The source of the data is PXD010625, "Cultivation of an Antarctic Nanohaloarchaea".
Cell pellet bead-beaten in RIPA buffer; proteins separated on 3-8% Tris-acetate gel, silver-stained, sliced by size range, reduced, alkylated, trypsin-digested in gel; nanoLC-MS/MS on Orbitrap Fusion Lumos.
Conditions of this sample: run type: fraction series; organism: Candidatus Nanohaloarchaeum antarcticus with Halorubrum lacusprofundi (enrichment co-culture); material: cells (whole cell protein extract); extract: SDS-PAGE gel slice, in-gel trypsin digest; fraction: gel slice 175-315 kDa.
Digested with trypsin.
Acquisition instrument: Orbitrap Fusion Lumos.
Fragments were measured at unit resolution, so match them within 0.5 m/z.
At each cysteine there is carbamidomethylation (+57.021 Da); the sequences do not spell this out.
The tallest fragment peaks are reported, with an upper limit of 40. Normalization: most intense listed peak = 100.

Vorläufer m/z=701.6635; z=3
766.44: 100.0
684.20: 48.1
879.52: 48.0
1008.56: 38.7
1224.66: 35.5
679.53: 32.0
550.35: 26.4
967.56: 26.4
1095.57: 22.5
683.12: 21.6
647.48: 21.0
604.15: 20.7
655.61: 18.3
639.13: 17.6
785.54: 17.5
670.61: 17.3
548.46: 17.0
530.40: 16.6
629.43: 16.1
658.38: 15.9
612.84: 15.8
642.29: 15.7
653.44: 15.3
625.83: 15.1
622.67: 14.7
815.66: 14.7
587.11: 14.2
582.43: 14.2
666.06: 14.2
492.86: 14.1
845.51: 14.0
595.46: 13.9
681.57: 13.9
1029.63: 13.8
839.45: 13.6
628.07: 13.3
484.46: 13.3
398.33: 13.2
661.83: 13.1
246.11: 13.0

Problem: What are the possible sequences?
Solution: SWEAHLDQQEISEFVER
Confidence: secure, 99%

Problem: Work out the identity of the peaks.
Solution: {"a(2)": 246.11, "b(8)++": 484.46, "b(9)++": 548.46, "y(4)": 550.35, "b(10)++": 612.84, "y(5)": 679.53, "y(11)-H2O++": 681.57, "y(6)": 766.44, "y(13)++": 815.66, "b(7)": 839.45, "y(7)": 879.52, "b(8)": 967.56, "y(8) or y(16)++": 1008.56, "b(9)": 1095.57, "b(10)": 1224.66}

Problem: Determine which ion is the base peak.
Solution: m/z 766.44, ion y(6), the last 6 residues (SEFVER), charge 1+.